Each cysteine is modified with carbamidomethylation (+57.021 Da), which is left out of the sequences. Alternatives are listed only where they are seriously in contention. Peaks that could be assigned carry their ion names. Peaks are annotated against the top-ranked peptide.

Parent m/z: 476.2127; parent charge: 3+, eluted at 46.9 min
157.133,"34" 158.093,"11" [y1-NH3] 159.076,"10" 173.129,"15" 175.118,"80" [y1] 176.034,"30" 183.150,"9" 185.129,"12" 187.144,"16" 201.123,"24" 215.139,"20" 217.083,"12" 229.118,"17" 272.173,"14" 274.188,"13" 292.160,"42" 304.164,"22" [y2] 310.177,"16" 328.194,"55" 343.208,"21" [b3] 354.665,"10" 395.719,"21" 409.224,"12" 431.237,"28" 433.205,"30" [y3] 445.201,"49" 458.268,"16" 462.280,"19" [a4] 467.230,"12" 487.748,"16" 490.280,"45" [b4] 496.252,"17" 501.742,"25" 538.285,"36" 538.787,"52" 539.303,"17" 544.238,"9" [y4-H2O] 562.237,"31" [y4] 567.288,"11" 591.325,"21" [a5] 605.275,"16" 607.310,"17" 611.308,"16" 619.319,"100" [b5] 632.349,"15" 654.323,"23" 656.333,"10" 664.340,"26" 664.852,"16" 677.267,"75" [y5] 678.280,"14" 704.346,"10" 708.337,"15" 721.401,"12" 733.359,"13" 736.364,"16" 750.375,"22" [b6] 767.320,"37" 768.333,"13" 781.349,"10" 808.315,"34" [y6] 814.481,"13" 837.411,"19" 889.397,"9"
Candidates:
#1 RVSFEMDEEER - 99%
Modifications: none | Molecular formula: C58H91N17O23S | Backbone bonds with an ion: 8 of 10 | Observed mass: 1425.616 Da

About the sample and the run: The specimen is from Cricetulus griseus. Experimental condition: strain: CHO-K1 (monoclonal antibody producing); material: cells; medium: SFM-II; treatment: 37 °C (no shift). Digestion protease: trypsin. The fragmentation method was HCD, and the measurements were made on Orbitrap Eclipse.